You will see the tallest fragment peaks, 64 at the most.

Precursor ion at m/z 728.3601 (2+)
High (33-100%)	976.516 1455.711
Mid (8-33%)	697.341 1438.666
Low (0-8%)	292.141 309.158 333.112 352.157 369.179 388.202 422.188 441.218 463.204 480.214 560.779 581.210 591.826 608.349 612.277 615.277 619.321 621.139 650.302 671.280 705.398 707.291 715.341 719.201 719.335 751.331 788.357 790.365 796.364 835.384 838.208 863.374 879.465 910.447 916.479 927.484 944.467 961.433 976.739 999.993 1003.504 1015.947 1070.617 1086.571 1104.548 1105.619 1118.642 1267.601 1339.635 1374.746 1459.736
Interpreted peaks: y5 = 608.349, y6 = 705.398, y8 = 879.465, y9 = 976.516, b3 = 352.157, b4 = 480.214, b7 = 751.331, y7-17^2+ = 388.202, y10-18 = 1086.571, parent = 1455.711
Peptide call: TSYQPSSPGRFTK, probability 0.90
Modifications: none
Monoisotopic mass: 1454.7154 Da
Precursor error: -6.7 ppm
Share of listed intensity explained: 60%
Backbone bonds with an ion: 5 of 12
Protein: Tripartite motif-containing protein 29 (TRIM29, Q14134)
Residues: 483-495
Neutral mass: 1454.706 Da
Order not shown by the fragments: T1-Y3, G9-K13

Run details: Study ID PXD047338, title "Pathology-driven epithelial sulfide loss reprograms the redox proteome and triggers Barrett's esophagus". Taxonomy: Homo sapiens. Conditions of this sample: material: esophageal biopsy. Peptides were produced with trypsin as the protease. Source instrument: timsTOF Pro 2.